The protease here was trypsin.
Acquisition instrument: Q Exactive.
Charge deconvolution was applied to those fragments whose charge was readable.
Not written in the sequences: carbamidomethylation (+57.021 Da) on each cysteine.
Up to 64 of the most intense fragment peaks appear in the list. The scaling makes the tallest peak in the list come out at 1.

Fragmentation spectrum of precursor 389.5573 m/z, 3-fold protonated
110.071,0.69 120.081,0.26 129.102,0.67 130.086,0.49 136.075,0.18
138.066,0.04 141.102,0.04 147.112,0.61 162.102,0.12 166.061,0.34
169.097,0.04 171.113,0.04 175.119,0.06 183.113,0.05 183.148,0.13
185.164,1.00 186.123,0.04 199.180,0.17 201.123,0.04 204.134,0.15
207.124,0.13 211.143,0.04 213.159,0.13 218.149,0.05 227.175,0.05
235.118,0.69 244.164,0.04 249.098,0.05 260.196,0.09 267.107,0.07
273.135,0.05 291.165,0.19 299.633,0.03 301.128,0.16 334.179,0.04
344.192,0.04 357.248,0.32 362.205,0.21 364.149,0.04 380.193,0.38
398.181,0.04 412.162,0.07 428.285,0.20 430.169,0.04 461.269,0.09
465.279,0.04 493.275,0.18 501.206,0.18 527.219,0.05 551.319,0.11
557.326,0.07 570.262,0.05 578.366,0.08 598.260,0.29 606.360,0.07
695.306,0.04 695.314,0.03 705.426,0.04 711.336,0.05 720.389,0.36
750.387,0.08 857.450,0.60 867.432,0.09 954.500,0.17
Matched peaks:
147.112,y(1) +K
260.196,y(2) +I
357.248,y(3) +P
428.285,y(4) +A
557.326,y(5) +E
720.389,y(6) +Y
857.450,y(7) +H
954.500,y(8) +P
213.159,b(2) +LV
129.102,y(1)-H2O
130.086,y(1)-NH3
185.164,a(2)
141.102,internal-AP-CO
169.097,internal-AP
183.148,internal-PI-CO
207.124,internal-PH-CO
211.143,internal-PI
235.118,internal-PH
273.135,internal-HY-CO
301.128,internal-HY
364.149,internal-YEA
398.181,internal-PHY
412.162,internal-HYE-H2O
430.169,internal-HYE
501.206,internal-HYEA
527.219,internal-PHYE
598.260,internal-PHYEA
695.314,internal-PHYEAP
110.071,imm. H
136.075,imm. Y
Matches:
- LVPHYEAPIK (prob. 0.99)
Modified residues: none
Precursor mass error: +0.5 ppm
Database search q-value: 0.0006
Precursor neutral mass: 1165.650 Da
Stretches of unproven order: L1-V2